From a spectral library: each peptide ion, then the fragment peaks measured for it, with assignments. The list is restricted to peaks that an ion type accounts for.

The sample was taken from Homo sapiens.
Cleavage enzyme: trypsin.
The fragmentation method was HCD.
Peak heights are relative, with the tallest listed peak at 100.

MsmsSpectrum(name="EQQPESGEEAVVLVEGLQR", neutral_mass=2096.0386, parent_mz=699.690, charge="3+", data={101.072: (10, "immonium Q"), 102.056: (10, "a1"), 175.119: (8, "y1"), 213.160: (11, "internal VL"), 227.102: (9, "internal PE"), 240.098: (31, "b2-18"), 258.109: (8, "b2"), 303.178: (6, "y2"), 368.157: (27, "b3-18"), 386.167: (10, "b3"), 416.261: (5, "y3"), 473.283: (55, "y4"), 602.326: (80, "y5"), 612.262: (7, "b5"), 629.243: (8, "internal PESGEE"), 682.268: (6, "b6-17"), 701.394: (98, "y6"), 814.479: (100, "y7"), 856.444: (6, "y16^2"), 913.546: (61, "y8"), 1012.614: (10, "y9"), 1014.399: (12, "b9"), 1067.427: (8, "b10-18"), 1085.441: (38, "b10"), 1184.503: (28, "b11"), 1283.575: (6, "b12")})
Certainty: 99%

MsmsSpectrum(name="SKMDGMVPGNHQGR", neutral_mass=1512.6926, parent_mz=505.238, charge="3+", data={110.072: (16, "immonium H"), 175.119: (9, "y1"), 198.124: (3, "b2-18"), 199.107: (2, "b2-17"), 216.134: (13, "b2"), 288.138: (3, "internal GMV"), 304.097: (32, "internal MDG"), 329.164: (3, "b3-18"), 360.199: (9, "y3"), 374.678: (7, "y7-17^2"), 383.191: (47, "y7^2"), 403.164: (8, "internal DGMV"), 432.724: (3, "y8^2"), 435.137: (6, "internal MDGM"), 497.256: (8, "y4"), 611.305: (2, "y5"), 650.261: (6, "b6"), 668.325: (13, "y6"), 670.300: (3, "b13^2"), 748.356: (11, "y7-17"), 765.375: (100, "y7"), 864.452: (6, "y8")})
Certainty: 99%

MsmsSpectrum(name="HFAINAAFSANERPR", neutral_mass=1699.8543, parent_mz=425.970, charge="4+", data={110.073: (34, "immonium H"), 120.083: (100, "immonium F"), 143.084: (16, "internal AA"), 175.121: (14, "y1"), 207.115: (10, "internal FS-28"), 235.110: (3, "internal FS"), 257.142: (7, "a2"), 272.175: (17, "y2"), 285.139: (22, "b2"), 338.165: (17, "b3-18"), 356.177: (20, "b3"), 371.707: (6, "y6^2"), 411.251: (4, "y3-17"), 415.223: (24, "y7^2"), 469.262: (23, "b4"), 488.758: (37, "y8^2"), 583.304: (17, "b5"), 654.342: (27, "b6"), 725.382: (6, "b7"), 812.416: (7, "y7-17")})
Certainty: 99%

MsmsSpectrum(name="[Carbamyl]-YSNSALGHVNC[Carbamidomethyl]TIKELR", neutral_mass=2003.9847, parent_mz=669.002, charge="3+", data={136.076: (100, "immonium Y"), 143.118: (5, "internal LG-28"), 158.092: (5, "y1-17"), 159.077: (5, "internal SA"), 171.113: (6, "internal LG"), 174.087: (8, "internal SN-28"), 175.119: (26, "y1"), 179.082: (71, "a1"), 195.088: (18, "internal GH"), 202.082: (9, "internal SN"), 207.076: (24, "b1"), 271.104: (7, "internal SNS-18"), 273.120: (7, "internal NSA"), 288.203: (29, "y2"), 289.115: (6, "internal SNS"), 294.109: (6, "b2"), 294.156: (6, "internal GHV"), 308.171: (14, "internal LGH"), 417.245: (9, "y3"), 477.172: (6, "b4-18"), 545.341: (17, "y4"), 566.809: (6, "y9^2"), 635.339: (25, "y10^2"), 658.422: (8, "y5"), 663.850: (44, "y11^2"), 720.393: (36, "y12^2"), 755.912: (21, "y13^2"), 759.469: (9, "y6"), 799.428: (21, "y14^2"), 847.937: (7, "y15-17^2"), 856.448: (14, "y15^2"), 891.453: (19, "y16-17^2"), 899.965: (32, "y16^2"), 919.502: (12, "y7"), 1016.514: (5, "y8-17"), 1033.545: (58, "y8"), 1132.614: (34, "y9"), 1269.675: (10, "y10"), 1326.693: (19, "y11")})
Certainty: 99%

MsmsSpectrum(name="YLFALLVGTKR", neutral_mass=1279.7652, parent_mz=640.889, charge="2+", data={120.080: (38, "immonium F"), 136.075: (88, "immonium Y"), 175.118: (30, "y1"), 219.111: (6, "internal FA"), 233.164: (25, "internal LF-28"), 249.159: (100, "a2"), 261.157: (12, "internal LF"), 277.154: (54, "b2"), 332.196: (13, "internal LFA"), 393.762: (9, "y7^2"), 424.222: (27, "b3"), 461.279: (44, "y4"), 495.259: (21, "b4"), 502.813: (42, "y9^2"), 559.354: (8, "y10^2"), 560.349: (64, "y5"), 673.432: (71, "y6"), 786.521: (46, "y7"), 857.553: (45, "y8"), 1004.622: (89, "y9")})
Certainty: 99%